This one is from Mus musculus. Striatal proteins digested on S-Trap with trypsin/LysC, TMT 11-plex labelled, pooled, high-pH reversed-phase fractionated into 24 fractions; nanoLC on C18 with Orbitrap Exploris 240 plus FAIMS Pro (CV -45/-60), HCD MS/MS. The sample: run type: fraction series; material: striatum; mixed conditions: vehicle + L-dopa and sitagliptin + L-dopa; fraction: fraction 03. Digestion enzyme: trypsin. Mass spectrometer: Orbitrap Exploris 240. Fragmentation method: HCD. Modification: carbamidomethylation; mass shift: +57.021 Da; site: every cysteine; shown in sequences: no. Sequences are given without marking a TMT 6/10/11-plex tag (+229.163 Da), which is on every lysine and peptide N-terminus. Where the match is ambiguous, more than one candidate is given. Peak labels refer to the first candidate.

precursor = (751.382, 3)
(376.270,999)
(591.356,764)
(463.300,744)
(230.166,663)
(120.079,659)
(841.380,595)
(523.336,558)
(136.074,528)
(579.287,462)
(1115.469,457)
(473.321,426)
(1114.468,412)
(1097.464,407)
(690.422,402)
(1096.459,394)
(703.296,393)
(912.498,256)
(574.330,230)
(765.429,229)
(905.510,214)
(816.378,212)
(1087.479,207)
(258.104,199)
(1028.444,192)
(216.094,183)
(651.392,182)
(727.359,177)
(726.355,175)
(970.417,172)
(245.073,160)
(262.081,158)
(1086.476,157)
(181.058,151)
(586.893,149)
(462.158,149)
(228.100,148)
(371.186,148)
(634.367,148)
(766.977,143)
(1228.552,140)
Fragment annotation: y1 +K 376.27, y2 +F 523.34, y3 +Q 651.39, y4 +N 765.43, y5 +F 912.50, b3 +GYE 579.29, b4 +F 726.36, b5 +D 841.38, b6 +E 970.42, b8 +GS 1114.47, y3-NH3 634.37, b8-H2O 1096.46, a8 1086.48, DE internal 245.07, immonium F 120.08, immonium Y 136.07, tag ion 230.17, a8 isotope 1087.48, b8-H2O isotope 1097.46, b8 isotope 1115.47
What it could be: {"GYEFDEGSIIFNQFK": "99%"}
Modified residues: only the fixed ones
Molecular formula: C100[13C]8H156N20[15N]2O30
Protein: ATP synthase F(1) complex subunit gamma, mitochondrial (Atp5f1c, Q91VR2)
Location: 177-191
Peptide ends: one end was not made by the enzyme